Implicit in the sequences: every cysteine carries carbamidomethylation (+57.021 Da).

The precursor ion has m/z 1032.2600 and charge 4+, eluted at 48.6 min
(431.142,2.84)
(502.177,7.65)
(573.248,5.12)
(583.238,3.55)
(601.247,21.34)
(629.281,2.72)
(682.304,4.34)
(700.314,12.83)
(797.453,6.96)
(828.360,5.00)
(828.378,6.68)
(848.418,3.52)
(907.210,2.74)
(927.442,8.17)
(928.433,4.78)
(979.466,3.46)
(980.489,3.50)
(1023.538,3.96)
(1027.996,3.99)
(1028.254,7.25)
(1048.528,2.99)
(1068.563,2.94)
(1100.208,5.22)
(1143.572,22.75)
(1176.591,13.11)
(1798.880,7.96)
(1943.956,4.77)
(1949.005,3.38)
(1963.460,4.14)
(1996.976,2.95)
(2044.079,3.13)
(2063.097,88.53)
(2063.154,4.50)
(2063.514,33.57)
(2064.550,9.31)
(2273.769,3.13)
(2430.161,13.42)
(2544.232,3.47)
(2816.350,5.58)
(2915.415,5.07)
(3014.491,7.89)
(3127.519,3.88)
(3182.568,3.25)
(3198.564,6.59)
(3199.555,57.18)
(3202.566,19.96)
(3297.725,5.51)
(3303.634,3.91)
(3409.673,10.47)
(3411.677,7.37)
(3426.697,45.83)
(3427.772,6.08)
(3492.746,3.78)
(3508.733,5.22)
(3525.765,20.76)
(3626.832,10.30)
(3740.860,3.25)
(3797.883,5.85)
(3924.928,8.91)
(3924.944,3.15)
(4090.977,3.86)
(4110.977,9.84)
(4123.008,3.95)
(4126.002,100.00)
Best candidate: AEEGDVVQVGQVVCLIDMDAAKPEGSSSSVAEAPKQEAPK
Confidence in the match: fairly confident
Modified residues: only the fixed ones
Elemental formula: C173H285N47O65S2
Error: +5.5 ppm
Cleavages seen: 14 of 39
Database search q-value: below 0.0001
Source protein: Dihydrolipoyllysine-residue succinyltransferase component of 2-oxoglutarate dehydrogenase complex (D1632_12020, A0A3M7L6J6)
Taxon: Chryseobacterium nematophagum
Stretches of unproven order: A1-E2, E3-D5, G10-Q11, C14-L15, D17-K22, P23-V30, A31-A33, P34-K40
Fragment matches: y7+ = 797.45; y10+ = 1068.56; y18+ = 1798.88; y24+ = 2430.16; y25+++ = 848.42; y27+ = 2816.35; y28+ = 2915.42; y29+ = 3014.49; y31+ = 3199.56; y32+++ = 1100.21; y33+ = 3426.70; y34+ = 3525.77; y38++ = 1963.46; b5+ = 502.18; b6+ = 601.25; b7+ = 700.31; b8+ = 828.38; b9+ = 927.44; y31-NH3+ = 3182.57; y33-NH3+ = 3409.67; y34-NH3+ = 3508.73; b6-H2O+ = 583.24; b7-H2O+ = 682.30; a6+ = 573.25; p-NH3++++ = 1028.00; p++ = 2063.51; p+ = 4126.00; int(EEGD) = 431.14; p-NH3++++ isotope = 1028.25

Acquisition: Organism: Chryseobacterium nematophagum. Sample details: material: culture supernatant (secreted proteins); genotype: wild type; time: overnight culture; extract: TCA precipitation. The proteins had been digested by trypsin. The instrument used was timsTOF HT.